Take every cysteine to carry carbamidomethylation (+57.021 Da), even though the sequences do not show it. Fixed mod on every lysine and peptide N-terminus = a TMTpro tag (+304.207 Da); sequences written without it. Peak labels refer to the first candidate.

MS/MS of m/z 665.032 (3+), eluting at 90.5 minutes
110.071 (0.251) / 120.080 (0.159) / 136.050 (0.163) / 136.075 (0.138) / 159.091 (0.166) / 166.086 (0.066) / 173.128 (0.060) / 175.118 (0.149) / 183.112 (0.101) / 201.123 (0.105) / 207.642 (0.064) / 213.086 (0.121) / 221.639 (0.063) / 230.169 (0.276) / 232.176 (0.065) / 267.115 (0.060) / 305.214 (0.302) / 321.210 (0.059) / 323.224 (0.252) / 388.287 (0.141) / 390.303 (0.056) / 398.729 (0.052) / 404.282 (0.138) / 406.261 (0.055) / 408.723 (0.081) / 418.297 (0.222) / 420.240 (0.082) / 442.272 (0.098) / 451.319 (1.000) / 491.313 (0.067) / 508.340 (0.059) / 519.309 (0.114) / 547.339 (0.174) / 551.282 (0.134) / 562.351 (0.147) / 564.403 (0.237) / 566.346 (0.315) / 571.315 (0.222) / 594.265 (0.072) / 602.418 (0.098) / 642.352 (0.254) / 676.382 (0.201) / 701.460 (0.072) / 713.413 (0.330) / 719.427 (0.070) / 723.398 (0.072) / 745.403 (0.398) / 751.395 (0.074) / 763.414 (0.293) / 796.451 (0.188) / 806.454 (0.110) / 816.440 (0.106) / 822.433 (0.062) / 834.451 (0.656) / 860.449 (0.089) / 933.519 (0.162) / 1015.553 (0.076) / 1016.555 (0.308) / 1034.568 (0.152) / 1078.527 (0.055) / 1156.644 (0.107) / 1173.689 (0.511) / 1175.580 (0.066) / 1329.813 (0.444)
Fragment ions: 120.08 F immonium | 173.13 VT-CO internal | 183.11 VT-H2O internal | 201.12 VT internal | 305.21 intact tag | 390.30 a1 | 418.30 b1 | 451.32 y1 | 547.34 b2 | 566.35 y2 | 571.32 y7-H2O 2+ | 676.38 b3 | 713.41 y3 | 745.40 b4-H2O | 763.41 b4 | 796.45 y4-CH4SO | 806.45 a5 | 816.44 b5-H2O | 834.45 b5 | 860.45 y4 | 933.52 b6 | 1016.56 b7-H2O | 1034.57 b7
Peptide call: LEESAVTVM[+15.9949]FDK - 99%
Monoisotopic mass: 1992.0735 Da; Source protein: Methionine adenosyltransferase 2 subunit beta (Mat2b, Q99LB6); Order not fixed by the main ion series: none
Likely co-fragmented peptide: SVAWAPSGNLLATCSR, charge 3, m/z 665.35; its peaks: 175.12 y1 | 491.31 b2 | 562.35 b3 | 594.27 y5 | 1078.53 y10 | 1175.58 y11

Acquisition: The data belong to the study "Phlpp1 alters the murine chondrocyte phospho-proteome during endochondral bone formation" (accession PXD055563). Derived from Mus musculus. The enzyme used for digestion was trypsin. The measurements were made on Orbitrap Fusion Lumos.